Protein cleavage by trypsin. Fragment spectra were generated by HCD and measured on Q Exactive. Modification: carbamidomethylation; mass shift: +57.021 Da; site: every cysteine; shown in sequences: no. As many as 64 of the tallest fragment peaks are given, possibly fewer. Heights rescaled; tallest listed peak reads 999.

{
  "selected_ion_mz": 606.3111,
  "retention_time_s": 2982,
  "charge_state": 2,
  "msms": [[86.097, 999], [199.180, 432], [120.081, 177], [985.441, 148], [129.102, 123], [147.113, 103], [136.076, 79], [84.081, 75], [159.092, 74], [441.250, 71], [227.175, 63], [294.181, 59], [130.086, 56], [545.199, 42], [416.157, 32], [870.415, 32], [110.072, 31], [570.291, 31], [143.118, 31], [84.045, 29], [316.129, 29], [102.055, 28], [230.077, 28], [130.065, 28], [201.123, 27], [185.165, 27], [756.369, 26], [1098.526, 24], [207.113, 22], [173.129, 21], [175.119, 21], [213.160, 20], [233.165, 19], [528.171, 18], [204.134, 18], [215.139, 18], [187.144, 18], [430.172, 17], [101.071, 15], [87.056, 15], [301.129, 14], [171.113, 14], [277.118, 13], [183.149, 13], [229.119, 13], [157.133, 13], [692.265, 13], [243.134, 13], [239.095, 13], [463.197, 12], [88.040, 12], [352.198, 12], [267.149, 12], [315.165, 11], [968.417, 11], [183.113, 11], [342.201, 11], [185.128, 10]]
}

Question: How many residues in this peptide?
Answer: 9 residues long.

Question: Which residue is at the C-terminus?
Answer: Lysine, i.e. K.

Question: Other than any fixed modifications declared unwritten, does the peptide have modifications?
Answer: None to report.

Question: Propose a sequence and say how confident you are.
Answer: LIDNWEFFK
P(correct): 99%

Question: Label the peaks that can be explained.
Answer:
84.045: imm(E-H2O)
84.081: imm(K-NH3)
86.097: imm(L/I)
87.056: imm(N)
88.040: imm(D)
102.055: imm(E)
120.081: imm(F)
129.102: y1-H2O
130.086: y1-NH3
147.113: y1
159.092: imm(W)
199.180: a2
201.123: internal-ID-CO
227.175: b2
229.119: internal-ID
230.077: internal-DN
277.118: internal-EF
294.181: y2
301.129: internal-NW
316.129: internal-WE
342.201: b3
416.157: internal-DNW
430.172: internal-NWE
441.250: y3
463.197: internal-WEF
545.199: internal-DNWE
570.291: y4
756.369: y5
870.415: y6
968.417: y7-NH3
985.441: y7
1098.526: y8

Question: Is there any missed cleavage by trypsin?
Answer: No missed sites.